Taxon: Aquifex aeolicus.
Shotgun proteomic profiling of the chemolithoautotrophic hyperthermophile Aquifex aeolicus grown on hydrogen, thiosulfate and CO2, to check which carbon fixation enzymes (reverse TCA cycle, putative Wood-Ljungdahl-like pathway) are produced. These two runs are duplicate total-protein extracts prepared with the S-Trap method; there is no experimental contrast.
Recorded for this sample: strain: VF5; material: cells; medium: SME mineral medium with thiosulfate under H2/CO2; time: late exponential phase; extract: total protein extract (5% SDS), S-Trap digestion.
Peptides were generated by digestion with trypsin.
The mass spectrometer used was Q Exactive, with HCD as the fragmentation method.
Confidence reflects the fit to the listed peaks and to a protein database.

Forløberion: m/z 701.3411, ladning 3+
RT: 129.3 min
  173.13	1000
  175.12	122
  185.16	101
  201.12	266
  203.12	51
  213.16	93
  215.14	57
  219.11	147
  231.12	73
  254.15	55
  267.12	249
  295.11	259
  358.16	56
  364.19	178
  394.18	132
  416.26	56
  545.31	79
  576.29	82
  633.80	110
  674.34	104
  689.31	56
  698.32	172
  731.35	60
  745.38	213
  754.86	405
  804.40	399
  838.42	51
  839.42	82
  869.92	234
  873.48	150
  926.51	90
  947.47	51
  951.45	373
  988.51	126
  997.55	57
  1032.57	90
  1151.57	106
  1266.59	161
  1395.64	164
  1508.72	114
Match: SIYMVLEDYDKAEELQR
ID confidence: very strong
Runners-up: none in contention
Mods: none; Monoisotopic mass: 2101.0038 Da; Precursor mass error: -1.1 ppm; Intensity explained: 88%; Bonds covered: 14 of 16; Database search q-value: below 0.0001; Source protein: Lipopolysaccharide assembly protein A domain-containing protein (aq_1558, O67508); Protein positions: 167-183
Assigned peaks: a2 = 173.13 | y12++ = 754.86 | y13++ = 804.40 | b8 = 951.45 | b2 = 201.12 | internal-YM = 295.11 | internal-YM-CO = 267.12 | y14++ = 869.92 | y6 = 745.38 | b3 = 364.19 | y11++ = 698.32 | y11 = 1395.64 | y10 = 1266.59 | y7 = 873.48 | internal-YMV = 394.18 | y8 = 988.51 | y1 = 175.12 | y12 = 1508.72 | y10++ = 633.80 | y9 = 1151.57 | y5 = 674.34 | internal-VL-CO = 185.16 | internal-VL = 213.16 | y9++ = 576.29 | y4 = 545.31 | internal-MV = 231.12 | y3 = 416.26 | y11-H2O++ = 689.31 | internal-LED = 358.16 | internal-MV-CO = 203.12